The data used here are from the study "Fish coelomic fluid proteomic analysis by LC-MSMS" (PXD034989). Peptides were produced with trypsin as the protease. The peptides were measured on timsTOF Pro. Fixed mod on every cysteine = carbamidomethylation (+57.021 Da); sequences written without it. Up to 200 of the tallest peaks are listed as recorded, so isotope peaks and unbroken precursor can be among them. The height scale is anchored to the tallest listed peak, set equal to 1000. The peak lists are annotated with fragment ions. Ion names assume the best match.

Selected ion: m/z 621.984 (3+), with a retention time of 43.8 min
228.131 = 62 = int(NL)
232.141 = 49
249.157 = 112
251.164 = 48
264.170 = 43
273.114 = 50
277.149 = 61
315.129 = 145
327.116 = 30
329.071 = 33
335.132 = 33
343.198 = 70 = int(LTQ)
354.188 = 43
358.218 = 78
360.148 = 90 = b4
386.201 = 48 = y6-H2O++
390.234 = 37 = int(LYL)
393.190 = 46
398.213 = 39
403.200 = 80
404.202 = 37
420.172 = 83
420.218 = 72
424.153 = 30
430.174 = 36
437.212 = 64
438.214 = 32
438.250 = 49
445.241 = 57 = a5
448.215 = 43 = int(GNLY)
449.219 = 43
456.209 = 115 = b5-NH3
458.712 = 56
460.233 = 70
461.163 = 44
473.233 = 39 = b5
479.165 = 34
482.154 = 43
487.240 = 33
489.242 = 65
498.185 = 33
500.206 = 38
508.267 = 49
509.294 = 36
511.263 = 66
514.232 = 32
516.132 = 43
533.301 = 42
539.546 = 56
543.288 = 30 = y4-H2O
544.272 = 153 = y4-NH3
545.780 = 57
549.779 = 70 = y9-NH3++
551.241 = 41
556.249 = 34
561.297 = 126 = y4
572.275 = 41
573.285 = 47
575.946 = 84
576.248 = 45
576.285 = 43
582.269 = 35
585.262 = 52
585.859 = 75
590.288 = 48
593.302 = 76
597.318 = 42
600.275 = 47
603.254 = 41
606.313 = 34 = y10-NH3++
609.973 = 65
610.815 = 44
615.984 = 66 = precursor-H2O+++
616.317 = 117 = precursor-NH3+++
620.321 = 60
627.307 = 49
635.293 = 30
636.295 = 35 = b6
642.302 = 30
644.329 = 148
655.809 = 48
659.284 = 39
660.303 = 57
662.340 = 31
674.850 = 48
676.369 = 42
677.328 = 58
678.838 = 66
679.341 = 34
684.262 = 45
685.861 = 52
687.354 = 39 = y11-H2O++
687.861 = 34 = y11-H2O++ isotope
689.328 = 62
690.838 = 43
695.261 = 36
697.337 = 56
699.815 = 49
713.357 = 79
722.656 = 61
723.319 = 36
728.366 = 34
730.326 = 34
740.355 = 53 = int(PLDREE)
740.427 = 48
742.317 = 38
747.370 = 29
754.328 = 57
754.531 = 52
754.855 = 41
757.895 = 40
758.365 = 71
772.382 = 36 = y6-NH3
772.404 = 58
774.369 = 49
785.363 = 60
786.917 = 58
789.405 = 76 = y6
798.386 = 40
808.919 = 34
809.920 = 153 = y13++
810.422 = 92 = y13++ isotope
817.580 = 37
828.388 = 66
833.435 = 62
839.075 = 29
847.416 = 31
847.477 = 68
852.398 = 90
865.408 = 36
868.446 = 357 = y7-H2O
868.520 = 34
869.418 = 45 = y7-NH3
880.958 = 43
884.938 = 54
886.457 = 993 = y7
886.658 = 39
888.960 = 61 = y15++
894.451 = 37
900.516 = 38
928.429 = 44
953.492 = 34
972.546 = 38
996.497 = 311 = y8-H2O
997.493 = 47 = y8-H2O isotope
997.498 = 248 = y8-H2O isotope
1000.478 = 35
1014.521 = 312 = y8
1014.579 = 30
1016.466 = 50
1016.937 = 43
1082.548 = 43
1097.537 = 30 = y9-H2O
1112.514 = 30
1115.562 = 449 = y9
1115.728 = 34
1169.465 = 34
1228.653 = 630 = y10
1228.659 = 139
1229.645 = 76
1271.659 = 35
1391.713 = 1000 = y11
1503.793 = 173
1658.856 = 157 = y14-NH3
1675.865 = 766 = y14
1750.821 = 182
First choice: STGNLYLTQPLDREEK
Posterior probability: 0.99
Chemical formula: C80H130N22O29
Share of listed intensity explained: 51%
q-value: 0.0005
Source protein: Cadherin domain-containing protein (A0A8C9Z9J3)
Measured neutral mass: 1862.930 Da
Residues the ladder does not order: L11-D12, R13-K16